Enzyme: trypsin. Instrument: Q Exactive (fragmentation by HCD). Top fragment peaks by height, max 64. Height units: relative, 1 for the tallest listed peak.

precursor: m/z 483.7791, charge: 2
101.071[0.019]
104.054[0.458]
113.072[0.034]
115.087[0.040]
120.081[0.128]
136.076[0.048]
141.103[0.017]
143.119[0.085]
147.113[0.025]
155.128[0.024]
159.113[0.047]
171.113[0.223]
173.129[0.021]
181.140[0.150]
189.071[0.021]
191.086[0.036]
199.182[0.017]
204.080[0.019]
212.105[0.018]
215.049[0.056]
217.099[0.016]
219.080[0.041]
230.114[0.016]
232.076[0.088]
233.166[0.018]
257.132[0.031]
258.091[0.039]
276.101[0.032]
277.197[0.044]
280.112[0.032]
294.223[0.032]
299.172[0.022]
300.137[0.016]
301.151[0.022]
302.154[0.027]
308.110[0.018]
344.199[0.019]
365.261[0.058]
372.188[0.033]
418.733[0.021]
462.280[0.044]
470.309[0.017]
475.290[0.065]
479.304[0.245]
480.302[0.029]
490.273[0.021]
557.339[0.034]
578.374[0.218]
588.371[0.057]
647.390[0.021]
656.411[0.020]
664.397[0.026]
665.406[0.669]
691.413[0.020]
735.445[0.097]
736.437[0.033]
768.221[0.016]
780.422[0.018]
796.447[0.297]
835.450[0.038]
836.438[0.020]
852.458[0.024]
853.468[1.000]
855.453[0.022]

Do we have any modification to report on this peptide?
Yes, it has a heavy SILAC label on R9.

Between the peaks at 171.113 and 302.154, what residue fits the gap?
Between the peaks lies a gap of 131.041, matching methionine (M), for which the residue mass is 131.040.

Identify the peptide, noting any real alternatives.
IGMSVNAIR(+6.02)
Certainty: secure, 99%
Could also be: none close

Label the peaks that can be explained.
104.054  Imm-M
143.119  a2
171.113  b2
181.140  y1
189.071  internal GM
191.086  internal MS-CO
219.080  internal MS
258.091  internal GMS-H2O
276.101  internal GMS
277.197  y2-NH3
294.223  y2
299.172  internal NAI
301.151  internal SVN
302.154  b3
365.261  y3
372.188  internal SVNA
462.280  y4-NH3
479.304  y4
578.374  y5
647.390  y6-H2O
665.406  y6
796.447  y7
835.450  y8-H2O
836.438  y8-NH3
853.468  y8

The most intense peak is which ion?
m/z 853.468 is labelled y8, which refers to the last 8 residues (GMSVNAIR), charge 1+.

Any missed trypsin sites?
No, none.